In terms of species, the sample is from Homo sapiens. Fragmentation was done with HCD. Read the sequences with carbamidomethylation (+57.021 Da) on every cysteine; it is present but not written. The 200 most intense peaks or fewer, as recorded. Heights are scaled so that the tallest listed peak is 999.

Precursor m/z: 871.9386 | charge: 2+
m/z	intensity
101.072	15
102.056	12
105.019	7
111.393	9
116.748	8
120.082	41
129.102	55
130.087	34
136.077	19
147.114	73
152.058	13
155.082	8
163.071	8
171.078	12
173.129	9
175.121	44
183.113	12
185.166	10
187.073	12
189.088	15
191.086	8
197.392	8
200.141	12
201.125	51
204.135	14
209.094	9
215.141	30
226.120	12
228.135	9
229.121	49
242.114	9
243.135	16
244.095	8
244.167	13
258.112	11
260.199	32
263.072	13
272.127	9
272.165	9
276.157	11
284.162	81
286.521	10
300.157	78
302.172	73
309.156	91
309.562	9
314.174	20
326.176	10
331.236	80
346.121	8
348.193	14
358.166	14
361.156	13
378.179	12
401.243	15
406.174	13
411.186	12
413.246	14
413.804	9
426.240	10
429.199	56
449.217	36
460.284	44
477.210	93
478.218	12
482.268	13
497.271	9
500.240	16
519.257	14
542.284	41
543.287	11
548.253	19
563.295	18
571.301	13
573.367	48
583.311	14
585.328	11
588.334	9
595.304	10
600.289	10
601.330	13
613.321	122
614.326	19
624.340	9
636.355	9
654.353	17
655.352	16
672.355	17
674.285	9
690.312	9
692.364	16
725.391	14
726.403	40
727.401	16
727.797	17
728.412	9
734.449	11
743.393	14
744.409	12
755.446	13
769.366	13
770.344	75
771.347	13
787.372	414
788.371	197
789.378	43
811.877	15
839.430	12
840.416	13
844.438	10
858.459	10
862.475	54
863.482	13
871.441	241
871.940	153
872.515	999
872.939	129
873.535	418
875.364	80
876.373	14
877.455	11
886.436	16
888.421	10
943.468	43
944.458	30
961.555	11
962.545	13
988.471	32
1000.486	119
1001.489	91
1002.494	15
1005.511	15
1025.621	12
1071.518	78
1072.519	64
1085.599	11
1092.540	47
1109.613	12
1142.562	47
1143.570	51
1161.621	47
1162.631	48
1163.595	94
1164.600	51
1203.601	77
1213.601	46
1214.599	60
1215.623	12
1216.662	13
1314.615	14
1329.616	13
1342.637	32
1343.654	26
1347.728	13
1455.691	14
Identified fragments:
  129.102 y1-H2O
  130.087 y1-NH3
  147.114 y1
  171.078 b2-H2O
  189.088 b2
  204.135 y2
  272.127 int(Q[Deamidated]AA)
  284.162 b3-H2O
  300.157 int(VQ[Deamidated]A)
  302.172 b3
  401.243 b4
  519.257 y5
  583.311 b6-H2O
  601.330 b6
  654.353 b7-H2O
  672.355 b7
  690.312 y8
  725.391 b8-H2O
  743.393 b8
  769.366 y9-H2O
  770.344 y9-NH3
  771.347 y9-NH3 iso1
  787.372 y9
  788.371 y9 iso1
  789.378 y9 iso2
  839.430 b10-H2O
  840.416 b10-NH3
  871.940 precursor 2+
  886.436 y10
  943.468 y11
  1000.486 y12
  1001.489 y12 iso1
  1002.494 y12 iso2
  1071.518 y13
  1072.519 y13 iso1
  1142.562 y14
  1143.570 y14 iso1
  1213.601 y15
  1214.599 y15 iso1
  1342.637 y16
First choice: TSIVQ[Deamidated]AAAGGVPGGGSNNGK (prob. 0.99)
PTMs: deamidation on Q5
Mass error: +1.8 ppm
Matched intensity: 34%
Bond coverage: 14 of 19
From protein: PDZ and LIM domain protein 7 (PDLIM7, Q9NR12)
Location: 259-278
Organism: Homo sapiens
Order not fixed by the main ion series: T1-S2, S16-N18